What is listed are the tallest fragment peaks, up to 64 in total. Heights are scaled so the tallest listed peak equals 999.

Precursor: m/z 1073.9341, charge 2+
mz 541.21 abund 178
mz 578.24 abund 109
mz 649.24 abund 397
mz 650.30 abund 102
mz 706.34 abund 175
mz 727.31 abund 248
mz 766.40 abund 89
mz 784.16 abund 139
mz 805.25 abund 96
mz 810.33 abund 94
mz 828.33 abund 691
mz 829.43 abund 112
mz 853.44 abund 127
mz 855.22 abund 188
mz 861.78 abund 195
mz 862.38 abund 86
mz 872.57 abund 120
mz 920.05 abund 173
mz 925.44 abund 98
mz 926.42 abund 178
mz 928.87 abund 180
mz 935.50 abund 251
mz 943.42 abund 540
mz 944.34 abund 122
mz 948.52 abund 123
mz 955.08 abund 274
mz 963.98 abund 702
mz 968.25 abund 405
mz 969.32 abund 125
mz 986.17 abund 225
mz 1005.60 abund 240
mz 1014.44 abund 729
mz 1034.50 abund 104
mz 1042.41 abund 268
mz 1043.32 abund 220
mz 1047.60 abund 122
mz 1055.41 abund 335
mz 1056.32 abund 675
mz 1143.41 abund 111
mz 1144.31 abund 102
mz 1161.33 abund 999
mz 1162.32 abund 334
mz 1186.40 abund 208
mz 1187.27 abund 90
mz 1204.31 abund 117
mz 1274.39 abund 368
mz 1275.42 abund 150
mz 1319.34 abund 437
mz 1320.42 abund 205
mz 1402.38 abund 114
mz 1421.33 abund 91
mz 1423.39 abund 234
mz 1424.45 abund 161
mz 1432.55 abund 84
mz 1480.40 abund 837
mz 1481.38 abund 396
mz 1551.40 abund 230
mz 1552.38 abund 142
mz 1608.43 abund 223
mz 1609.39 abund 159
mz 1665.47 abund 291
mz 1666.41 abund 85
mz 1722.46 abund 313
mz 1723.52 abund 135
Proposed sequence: GYGFGGGAGC(mmts)LSMDTGEHLGNT
Probability correct: 99%
Modifications: methylthio (MMTS) blocking on C10 | Molecular formula: C88H131N25O32S3 | Explained intensity: 75% | Protein match: LIM zinc-binding domain-containing protein (BEMITA_LOCUS5201, A0A9P0A7V1) | Protein positions: 71-92 | Termini: one end was not made by the enzyme | Residues the ladder does not order: G1-Y2, S12-M13, G16-E17, H18-L19, G20-N21
Fragment matches: y11 at 1161.33; y14 at 1480.40; b21++ at 1014.44; y20++ at 963.98; y8 at 828.33; y9 at 943.42; b14 at 1319.34; b11-H2O at 968.25; b8-H2O at 649.24; y14 isotope at 1481.38; y12 at 1274.39; y11 isotope at 1162.32; y18 at 1722.46; y17 at 1665.47; y19++ at 935.50; y7 at 727.31; y13 at 1423.39; y15 at 1551.40; b11 at 986.17; y16 at 1608.43; b13-H2O at 1186.40; b14 isotope at 1320.42; y18++ at 861.78; b10-H2O at 855.22; b19++ at 928.87; y5 at 541.21; y13 isotope at 1424.45; y16 isotope at 1609.39; y12 isotope at 1275.42; y15 isotope at 1552.38; y18 isotope at 1723.52; b11-H2O isotope at 969.32; y9 isotope at 944.34; b13 at 1204.31; b15-H2O at 1402.38; y8 isotope at 829.43; y11-H2O at 1143.41; b7-H2O at 578.24; b8-H2O isotope at 650.30; b13-H2O isotope at 1187.27; y17 isotope at 1666.41

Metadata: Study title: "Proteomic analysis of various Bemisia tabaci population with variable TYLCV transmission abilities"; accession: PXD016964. Sample organism: Bemisia tabaci. Sample conditions: material: whole adult insects; medium: cotton seedlings. The digest was prepared with trypsin. The mass spectrometer used for acquisition was LTQ Orbitrap Velos. Fragment m/z values are accurate only to about 0.5.